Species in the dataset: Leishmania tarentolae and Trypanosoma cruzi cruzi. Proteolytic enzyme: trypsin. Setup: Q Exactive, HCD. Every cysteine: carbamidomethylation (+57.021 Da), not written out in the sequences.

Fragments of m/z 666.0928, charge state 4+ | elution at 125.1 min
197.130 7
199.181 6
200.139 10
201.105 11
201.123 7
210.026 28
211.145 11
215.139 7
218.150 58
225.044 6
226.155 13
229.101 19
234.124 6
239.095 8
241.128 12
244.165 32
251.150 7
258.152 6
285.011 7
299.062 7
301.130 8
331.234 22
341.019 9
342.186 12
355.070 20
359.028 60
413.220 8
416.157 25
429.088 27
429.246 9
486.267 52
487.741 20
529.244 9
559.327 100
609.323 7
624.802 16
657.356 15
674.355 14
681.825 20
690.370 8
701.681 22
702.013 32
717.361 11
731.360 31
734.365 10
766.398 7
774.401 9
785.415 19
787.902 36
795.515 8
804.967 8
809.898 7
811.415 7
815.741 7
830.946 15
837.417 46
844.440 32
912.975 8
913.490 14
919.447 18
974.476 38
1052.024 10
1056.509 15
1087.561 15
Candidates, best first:
#1 TRLDTGFREGDNVLIHYDPMLAK | 99%
PTMs: none
Chemical formula: C117H185N33O36S
Error: +1.5 ppm
Matched intensity: 61%
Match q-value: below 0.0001
Taxon: Leishmania tarentolae
Neutral mass: 2660.342 Da
Stretches of unproven order: T1-D4, T5-D11, P19-M20, A22-K23
Fragment matches: y5 = 559.327; y2 = 218.150; b4 = 486.267; y7 = 837.417; y8 = 974.476; b14++ = 787.902; b15++ = 844.440; b18+++ M+1 = 702.013; b13++ = 731.360; internal HYD = 416.157; y3 = 331.234; b18+++ = 701.681; y8++ = 487.741; b12++ = 681.825; internal PM = 229.101; b11++ = 624.802; y9 = 1087.561; y6 = 674.355; b2-NH3 = 241.128; internal PML = 342.186; internal PM-CO = 201.105; y2-H2O = 200.139; b18++ = 1052.024; internal IHYD = 529.244; internal HY = 301.130; b16++ = 912.975; internal PMLA = 413.220; internal IH = 251.150; y2-NH3 = 201.123